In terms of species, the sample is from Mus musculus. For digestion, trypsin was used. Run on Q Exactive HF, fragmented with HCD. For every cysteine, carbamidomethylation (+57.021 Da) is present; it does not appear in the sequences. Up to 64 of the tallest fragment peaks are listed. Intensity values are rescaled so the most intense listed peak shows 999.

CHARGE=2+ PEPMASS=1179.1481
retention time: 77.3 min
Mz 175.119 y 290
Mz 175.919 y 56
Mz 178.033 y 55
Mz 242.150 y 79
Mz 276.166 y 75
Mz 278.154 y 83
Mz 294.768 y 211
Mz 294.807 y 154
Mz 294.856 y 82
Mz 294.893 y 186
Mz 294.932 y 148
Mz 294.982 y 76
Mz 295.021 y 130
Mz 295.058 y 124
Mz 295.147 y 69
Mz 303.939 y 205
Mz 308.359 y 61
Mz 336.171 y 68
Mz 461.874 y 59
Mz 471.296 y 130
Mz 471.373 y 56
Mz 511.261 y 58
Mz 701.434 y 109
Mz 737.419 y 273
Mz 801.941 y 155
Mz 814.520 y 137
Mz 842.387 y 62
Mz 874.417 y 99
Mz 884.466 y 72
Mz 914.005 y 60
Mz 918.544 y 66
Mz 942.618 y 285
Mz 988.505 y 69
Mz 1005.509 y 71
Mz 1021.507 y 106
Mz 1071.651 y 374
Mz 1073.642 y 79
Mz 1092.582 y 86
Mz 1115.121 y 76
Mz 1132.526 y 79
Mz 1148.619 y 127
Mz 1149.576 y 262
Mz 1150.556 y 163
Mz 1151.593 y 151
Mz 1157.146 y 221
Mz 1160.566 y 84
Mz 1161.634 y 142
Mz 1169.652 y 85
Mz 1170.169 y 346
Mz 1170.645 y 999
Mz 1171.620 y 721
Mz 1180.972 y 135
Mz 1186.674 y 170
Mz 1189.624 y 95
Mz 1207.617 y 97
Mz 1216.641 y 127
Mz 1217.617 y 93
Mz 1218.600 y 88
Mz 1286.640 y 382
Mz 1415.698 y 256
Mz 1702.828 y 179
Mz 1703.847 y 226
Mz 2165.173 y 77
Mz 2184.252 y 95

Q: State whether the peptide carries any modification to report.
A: No, there is none to report.

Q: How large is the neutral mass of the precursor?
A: Neutral mass = 2 × (m/z − 1.00728) = 2356.282 Da.

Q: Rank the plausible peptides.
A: AGLLGTLEEMRDEKLAQLITR
Assignment confidence: secure
Runners-up: none

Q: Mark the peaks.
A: 1170.65: precursor-NH3++, 1171.62: b11+, 1286.64: b12+, 1071.65: y9+, 175.12: y1+, 942.62: y8+, 737.42: y12++, 1415.70: b13+, 1186.67: y10+, 801.94: y13++, 814.52: y7+, 701.43: y6+, 1169.65: y10-NH3+, 242.15: b3+, 2165.17: b20-H2O+, 1115.12: y19++, 276.17: y2+, 884.47: b9+, 914.01: y15-H2O++